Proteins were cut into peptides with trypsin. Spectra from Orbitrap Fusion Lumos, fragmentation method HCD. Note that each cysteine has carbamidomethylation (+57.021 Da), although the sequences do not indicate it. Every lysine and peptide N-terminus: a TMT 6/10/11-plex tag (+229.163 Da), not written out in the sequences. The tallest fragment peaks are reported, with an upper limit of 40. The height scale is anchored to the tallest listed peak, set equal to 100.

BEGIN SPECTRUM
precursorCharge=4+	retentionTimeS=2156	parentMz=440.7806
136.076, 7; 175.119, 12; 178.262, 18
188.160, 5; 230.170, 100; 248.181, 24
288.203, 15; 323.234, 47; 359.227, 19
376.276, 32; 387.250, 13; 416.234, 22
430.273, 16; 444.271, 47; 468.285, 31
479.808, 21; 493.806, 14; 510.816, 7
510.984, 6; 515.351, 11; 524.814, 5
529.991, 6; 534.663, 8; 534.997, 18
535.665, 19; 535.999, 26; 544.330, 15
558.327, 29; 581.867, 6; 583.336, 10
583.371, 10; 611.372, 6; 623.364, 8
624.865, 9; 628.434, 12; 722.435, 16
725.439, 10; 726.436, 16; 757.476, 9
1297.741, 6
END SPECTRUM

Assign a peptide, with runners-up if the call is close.
ADKNVELRK
Confidence: almost certain

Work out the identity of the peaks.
{"230.170": "intact tag", "323.234": "y3 2+", "376.276": "y1", "387.250": "b3 2+", "416.234": "b2", "444.271": "b4 2+", "493.806": "b5 2+", "515.351": "y2-NH3", "558.327": "b6 2+", "628.434": "y3-NH3", "757.476": "y4-NH3"}

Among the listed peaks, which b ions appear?
b2, b3, b4, b5 and b6.

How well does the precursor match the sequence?
Error +0.5 ppm vs. calculated m/z 440.7804.

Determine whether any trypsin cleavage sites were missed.
After K3 and R8; 2 in total.